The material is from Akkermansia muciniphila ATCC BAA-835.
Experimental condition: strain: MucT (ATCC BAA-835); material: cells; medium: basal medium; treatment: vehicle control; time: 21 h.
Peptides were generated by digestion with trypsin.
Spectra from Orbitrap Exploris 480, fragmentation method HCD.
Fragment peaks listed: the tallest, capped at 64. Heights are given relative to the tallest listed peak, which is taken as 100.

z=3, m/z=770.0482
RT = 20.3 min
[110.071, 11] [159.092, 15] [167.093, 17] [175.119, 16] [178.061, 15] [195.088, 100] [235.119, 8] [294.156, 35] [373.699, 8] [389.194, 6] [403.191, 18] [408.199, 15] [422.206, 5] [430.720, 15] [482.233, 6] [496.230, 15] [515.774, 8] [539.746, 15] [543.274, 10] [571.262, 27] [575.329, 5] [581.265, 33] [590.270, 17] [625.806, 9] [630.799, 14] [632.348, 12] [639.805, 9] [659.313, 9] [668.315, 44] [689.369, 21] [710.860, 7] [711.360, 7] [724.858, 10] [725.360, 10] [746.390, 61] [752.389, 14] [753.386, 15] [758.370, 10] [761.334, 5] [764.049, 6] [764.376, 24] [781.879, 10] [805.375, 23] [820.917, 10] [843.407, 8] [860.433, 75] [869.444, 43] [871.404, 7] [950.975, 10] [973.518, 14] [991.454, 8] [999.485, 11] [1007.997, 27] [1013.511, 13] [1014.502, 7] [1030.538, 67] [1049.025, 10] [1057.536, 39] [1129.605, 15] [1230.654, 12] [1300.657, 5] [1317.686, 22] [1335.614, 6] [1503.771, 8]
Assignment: GHVNYPHWSTVGLNGGGGGTGKR - secure, 99%
PTMs: none; Monoisotopic mass: 2307.1257 Da; Bonds covered: 17 of 22; Protein match: alpha-L-fucosidase (Amuc_0392, B2UNB9); Species: Akkermansia muciniphila; Measured neutral mass: 2307.123 Da; Stretches of unproven order: G1-H2, G18-K22
Matched peaks: 110.071 [Imm-H], 159.092 [Imm-W], 167.093 [a2+], 175.119 [y1+], 195.088 [b2+], 235.119 [int PH], 294.156 [b3+], 373.699 [y9++], 403.191 [b7++], 408.199 [b4+], 422.206 [y10-NH3++], 430.720 [y10++], 496.230 [b8++], 515.774 [y12++], 539.746 [b9++], 571.262 [b5+], 575.329 [y6+], 581.265 [b10-H2O++], 590.270 [b10++], 630.799 [b11-H2O++], 632.348 [y7+], 639.805 [b11++], 659.313 [b12-H2O++], 668.315 [b6+], 689.369 [y8+], 724.858 [b13++], 725.360 [b13++ isotope], 746.390 [y9+], 752.389 [y16++], 764.049 [prec-H2O+++], 764.376 [prec-NH3+++], 781.879 [b14++], 805.375 [b7+], 820.917 [y17++], 843.407 [y10-NH3+], 860.433 [y10+], 869.444 [y18++], 950.975 [y19++], 973.518 [y11+], 991.454 [b8+], 999.485 [y20-NH3++], 1007.997 [y20++], 1013.511 [y12-NH3+], 1030.538 [y12+], 1049.025 [y21-NH3++], 1057.536 [y21++], 1129.605 [y13+], 1230.654 [y14+], 1300.657 [y15-NH3+], 1317.686 [y15+], 1335.614 [b12+], 1503.771 [y16+]